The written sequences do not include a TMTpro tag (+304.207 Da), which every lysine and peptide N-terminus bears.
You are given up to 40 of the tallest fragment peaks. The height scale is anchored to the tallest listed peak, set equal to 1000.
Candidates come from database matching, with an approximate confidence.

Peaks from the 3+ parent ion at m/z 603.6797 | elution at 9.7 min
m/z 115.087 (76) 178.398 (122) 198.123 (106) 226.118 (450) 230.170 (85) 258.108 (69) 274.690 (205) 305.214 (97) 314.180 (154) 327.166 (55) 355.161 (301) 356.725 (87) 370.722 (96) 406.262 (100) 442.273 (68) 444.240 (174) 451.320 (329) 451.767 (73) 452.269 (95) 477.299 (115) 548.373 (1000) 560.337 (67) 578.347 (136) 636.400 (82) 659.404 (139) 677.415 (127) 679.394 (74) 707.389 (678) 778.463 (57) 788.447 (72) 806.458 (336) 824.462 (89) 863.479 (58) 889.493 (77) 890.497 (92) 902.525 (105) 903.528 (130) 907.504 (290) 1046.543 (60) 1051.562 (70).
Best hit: TATEVTPQEPK 0.99
Modified residues: only the fixed ones | Chemical formula: C67[13C]14H135N15[15N]4O26 | Monoisotopic mass: 1808.0177 Da | Share of listed intensity explained: 77% | Neutral mass: 1808.017 Da | Order not shown by the fragments: P7-Q8
Fragment ions: 451.320 y1 | 548.373 y2 | 274.690 y2²⁺ | 677.415 y3 | 902.525 y5 | 451.767 y5²⁺ | 406.262 b1 | 477.299 b2 | 578.347 b3 | 707.389 b4 | 806.458 b5 | 907.504 b6 | 659.404 y3-H2O | 560.337 b3-H2O | 788.447 b5-H2O | 889.493 b6-H2O | 679.394 a4 | 778.463 a5 | 198.123 int(PQ-CO) | 226.118 int(PQ) | 258.108 int(QE) | 327.166 int(TPQ) | 355.161 int(PQE) | 305.214 intact tag

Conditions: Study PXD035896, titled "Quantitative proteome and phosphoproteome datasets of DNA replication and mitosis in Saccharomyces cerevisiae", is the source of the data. The biological material was derived from Saccharomyces cerevisiae. Recorded for this sample: strain: W303; material: cells; genotype: wild type; medium: YEPD (yeast extract, peptone, glucose); method: TMT isobaric labelling. The enzyme used for digestion was trypsin. Acquired with HCD fragmentation.